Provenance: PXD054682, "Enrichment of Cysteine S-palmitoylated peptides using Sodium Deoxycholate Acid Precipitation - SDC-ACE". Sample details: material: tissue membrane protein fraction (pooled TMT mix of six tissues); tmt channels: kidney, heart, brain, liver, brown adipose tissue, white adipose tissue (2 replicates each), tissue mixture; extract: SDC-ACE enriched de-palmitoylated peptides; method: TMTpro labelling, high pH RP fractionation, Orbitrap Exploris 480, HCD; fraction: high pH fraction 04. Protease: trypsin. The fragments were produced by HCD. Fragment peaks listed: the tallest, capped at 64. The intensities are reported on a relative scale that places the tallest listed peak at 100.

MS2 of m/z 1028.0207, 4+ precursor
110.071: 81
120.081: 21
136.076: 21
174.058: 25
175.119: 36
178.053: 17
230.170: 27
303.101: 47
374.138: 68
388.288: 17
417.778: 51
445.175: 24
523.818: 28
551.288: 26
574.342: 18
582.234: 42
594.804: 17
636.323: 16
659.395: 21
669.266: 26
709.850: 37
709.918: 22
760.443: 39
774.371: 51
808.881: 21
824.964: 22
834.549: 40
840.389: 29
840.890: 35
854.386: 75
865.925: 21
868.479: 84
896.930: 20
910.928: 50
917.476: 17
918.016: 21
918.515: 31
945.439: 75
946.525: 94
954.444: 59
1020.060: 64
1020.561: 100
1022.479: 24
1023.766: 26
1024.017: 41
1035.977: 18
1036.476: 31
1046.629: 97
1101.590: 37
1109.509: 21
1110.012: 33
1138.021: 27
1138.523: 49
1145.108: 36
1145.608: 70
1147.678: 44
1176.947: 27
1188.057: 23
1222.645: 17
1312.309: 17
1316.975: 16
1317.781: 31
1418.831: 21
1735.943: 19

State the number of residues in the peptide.
Length: 31 residues.

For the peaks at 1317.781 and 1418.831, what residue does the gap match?
It works out to 101.050, which fits threonine (T) (residue mass 101.048).

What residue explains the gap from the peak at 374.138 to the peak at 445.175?
A residue mass of 71.037, that of alanine (A), matches the observed gap of 71.037.

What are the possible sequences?
[+42.0106]-MEAAHSK[+304.2071]STEEC[+57.0215]LSYFGVSETTGLTPDQVK[+304.2071]R 99%

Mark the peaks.
110.071 -> immonium H | 120.081 -> immonium F | 136.076 -> immonium Y | 174.058 -> b1 | 175.119 -> y1 | 303.101 -> b2 | 374.138 -> b3 | 417.778 -> y4^2 | 445.175 -> b4 | 523.818 -> y6^2 | 551.288 -> b7^2 | 574.342 -> y7^2 | 582.234 -> b5 | 594.804 -> b8^2 | 636.323 -> b9-H2O^2 | 659.395 -> y9^2 | 669.266 -> b6 | 709.850 -> b10^2 | 709.918 -> y10^2 | 760.443 -> y11^2 | 774.371 -> b11^2 | 824.964 -> y12^2 | 834.549 -> y4 | 854.386 -> b12^2 | 868.479 -> y13^2 | 910.928 -> b13^2 | 918.016 -> y14^2 | 918.515 -> y14^2 13C | 945.439 -> b14-H2O^2 | 946.525 -> y15^2 | 954.444 -> b14^2 | 1020.060 -> y16^2 | 1020.561 -> y16^2 13C | 1023.766 -> parent-NH3^4 | 1024.017 -> parent-NH3^4 13C | 1035.977 -> b15^2 | 1036.476 -> b15^2 13C | 1046.629 -> y6 | 1109.509 -> b16^2 | 1110.012 -> b16^2 13C | 1138.021 -> b17^2 | 1138.523 -> b17^2 13C | 1145.108 -> y18^2 | 1145.608 -> y18^2 13C | 1147.678 -> y7 | 1312.309 -> b30^3 | 1317.781 -> y9 | 1418.831 -> y10 | 1735.943 -> y13

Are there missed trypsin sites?
2 skipped, after K7 and K30.